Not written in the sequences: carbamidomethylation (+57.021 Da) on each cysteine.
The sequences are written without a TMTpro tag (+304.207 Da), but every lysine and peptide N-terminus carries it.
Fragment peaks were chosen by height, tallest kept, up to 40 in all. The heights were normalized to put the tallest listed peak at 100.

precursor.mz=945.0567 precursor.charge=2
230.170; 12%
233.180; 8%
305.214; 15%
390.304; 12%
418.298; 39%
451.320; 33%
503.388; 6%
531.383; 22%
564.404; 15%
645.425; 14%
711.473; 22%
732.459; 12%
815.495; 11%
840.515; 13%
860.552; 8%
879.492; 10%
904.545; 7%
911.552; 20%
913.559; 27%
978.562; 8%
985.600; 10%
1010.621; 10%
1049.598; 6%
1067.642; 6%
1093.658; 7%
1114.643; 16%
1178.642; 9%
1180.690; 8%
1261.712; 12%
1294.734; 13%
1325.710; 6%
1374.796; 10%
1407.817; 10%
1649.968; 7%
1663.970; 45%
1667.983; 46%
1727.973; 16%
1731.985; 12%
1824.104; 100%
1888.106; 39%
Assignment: LINSM[Oxidation]VAEFLK, probability 99%
Mods: oxidation on M5 | Formula: C74[13C]14H147N15[15N]4O23S | Monoisotopic mass: 1888.0989 Da | Matched intensity: 53% | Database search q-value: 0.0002 | Protein: Adenylyl cyclase-associated protein 2 (Cap2, P52481) | Protein's organism: Rattus norvegicus | Measured neutral mass: 1888.099 Da | Order not shown by the fragments: none
Annotation: 305.214 (tag ion), 390.304 (a1), 418.298 (b1), 451.320 (y1), 503.388 (a2), 531.383 (b2), 564.404 (y2), 645.425 (b3), 711.473 (y3), 732.459 (b4), 815.495 (b5-64), 840.515 (y4), 879.492 (b5), 911.552 (y5), 978.562 (b6), 985.600 (b7-64), 1010.621 (y6), 1049.598 (b7), 1093.658 (y7-64), 1114.643 (b8-64), 1178.642 (b8), 1180.690 (y8-64), 1261.712 (b9-64), 1294.734 (y9-64), 1325.710 (b9), 1374.796 (b10-64), 1407.817 (y10-64)

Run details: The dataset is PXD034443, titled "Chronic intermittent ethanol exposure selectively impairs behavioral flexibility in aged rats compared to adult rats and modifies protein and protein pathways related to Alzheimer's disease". The sample was sourced from Rattus norvegicus. Sample details: material: hippocampus; time: aged (70 weeks old at start); tmt mix: ethanol gavage and water gavage rats; fraction: 22. The proteins had been digested by trypsin. Acquisition instrument: Q Exactive HF.